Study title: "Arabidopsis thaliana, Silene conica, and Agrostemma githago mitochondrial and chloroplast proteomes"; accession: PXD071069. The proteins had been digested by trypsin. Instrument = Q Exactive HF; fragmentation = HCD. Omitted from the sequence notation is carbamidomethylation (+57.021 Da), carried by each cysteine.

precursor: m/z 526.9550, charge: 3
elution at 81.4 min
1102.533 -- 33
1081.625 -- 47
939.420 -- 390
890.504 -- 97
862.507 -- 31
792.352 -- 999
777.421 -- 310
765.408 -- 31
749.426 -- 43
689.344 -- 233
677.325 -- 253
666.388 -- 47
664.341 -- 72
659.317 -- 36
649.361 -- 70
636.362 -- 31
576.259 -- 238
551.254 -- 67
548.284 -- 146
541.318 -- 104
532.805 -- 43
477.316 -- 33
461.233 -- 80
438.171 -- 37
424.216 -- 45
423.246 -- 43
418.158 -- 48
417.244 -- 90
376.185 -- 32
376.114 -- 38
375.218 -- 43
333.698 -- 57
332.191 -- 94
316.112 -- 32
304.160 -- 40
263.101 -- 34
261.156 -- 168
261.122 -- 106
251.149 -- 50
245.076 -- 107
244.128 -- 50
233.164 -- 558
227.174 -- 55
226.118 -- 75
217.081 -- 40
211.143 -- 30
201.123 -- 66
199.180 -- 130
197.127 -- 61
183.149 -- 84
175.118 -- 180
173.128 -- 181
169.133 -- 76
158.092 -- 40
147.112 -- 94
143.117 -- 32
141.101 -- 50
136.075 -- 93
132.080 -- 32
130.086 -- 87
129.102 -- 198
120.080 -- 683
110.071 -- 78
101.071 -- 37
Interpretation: LLLHGDQILDEANK, near certain
Modifications: none
Chemical formula: C69H115N19O23
Theoretical neutral mass: 1577.8413 Da
Precursor error: +1.2 ppm
Explained intensity: 30%
Explained peaks: {"imm(Q)": 101.07, "imm(H)": 110.07, "y1-H2O": 129.10, "y1-NH3": 130.09, "y1": 147.11, "a2": 199.18, "b2": 227.17, "y2-NH3": 244.13, "y2": 261.16, "internal-DEA": 316.11, "y3": 332.19, "internal-HGDQ": 438.17, "y4": 461.23, "b4": 477.32, "y5": 576.26, "b6": 649.36, "y6": 689.34, "a7": 749.43, "b7": 777.42, "a8": 862.51, "b8": 890.50, "y10": 1102.53}
Looks chimeric with: LFDEMLER (2+), giving y1 175.12, y2 304.16, b3 376.19, y3 417.24, y4 548.28, y5 677.33, y6 792.35, y7 939.42